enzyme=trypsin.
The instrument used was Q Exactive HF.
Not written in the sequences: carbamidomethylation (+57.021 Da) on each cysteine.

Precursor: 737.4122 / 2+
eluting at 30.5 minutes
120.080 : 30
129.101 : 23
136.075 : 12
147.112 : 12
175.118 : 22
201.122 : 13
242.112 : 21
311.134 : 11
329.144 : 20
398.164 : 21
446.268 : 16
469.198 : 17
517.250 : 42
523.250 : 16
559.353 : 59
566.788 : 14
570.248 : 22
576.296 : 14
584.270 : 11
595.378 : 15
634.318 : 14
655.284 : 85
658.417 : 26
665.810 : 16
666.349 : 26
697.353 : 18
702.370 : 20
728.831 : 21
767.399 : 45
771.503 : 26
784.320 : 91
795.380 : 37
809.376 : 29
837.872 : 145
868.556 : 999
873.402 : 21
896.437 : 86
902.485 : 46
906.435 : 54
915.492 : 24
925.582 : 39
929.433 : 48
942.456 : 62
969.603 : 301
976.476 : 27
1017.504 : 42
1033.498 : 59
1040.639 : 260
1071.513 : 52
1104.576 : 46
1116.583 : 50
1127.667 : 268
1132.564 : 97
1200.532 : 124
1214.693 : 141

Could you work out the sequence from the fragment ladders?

The precursor, m/z 737.4122 with charge state 2+, has neutral mass 1472.810 Da.

Stepping through the y ions from the C-terminus, beginning from water plus a proton (19.018):
y1 175.118: +156.100 = R
y 446.268: +271.150 = a stretch of undetermined residues
y 559.353: +113.085 = L/I
y 658.417: +99.064 = V
y 771.503: +113.086 = L/I
y 868.556: +97.053 = P
y 969.603: +101.047 = T
y 1040.639: +71.036 = A
y 1127.667: +87.028 = S
y 1214.693: +87.026 = S
Remaining mass between the last y ion and MH+: 259.12 = a gap, perhaps K + M

Reading, N- to C-terminus: <gap 259.12>SSATPLVL<gap 271.150>R (unresolved stretches are given as masses). I and L are not distinguished.

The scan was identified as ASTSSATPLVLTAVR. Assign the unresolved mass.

AST weighs 259.117, for the gap of 259.12.
TAV weighs 271.153, for the gap of 271.150.
Total: 1472.820 Da calculated, 1472.810 Da from the precursor.

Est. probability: 99%
Peak annotations: 175.118 [y1] | 446.268 [y4] | 559.353 [y5] | 658.417 [y6] | 771.503 [y7] | 868.556 [y8] | 969.603 [y9] | 1040.639 [y10] | 1127.667 [y11] | 1214.693 [y12] | 242.112 [b3-18] | 329.144 [b4-18] | 595.378 [int(PLVLTA)]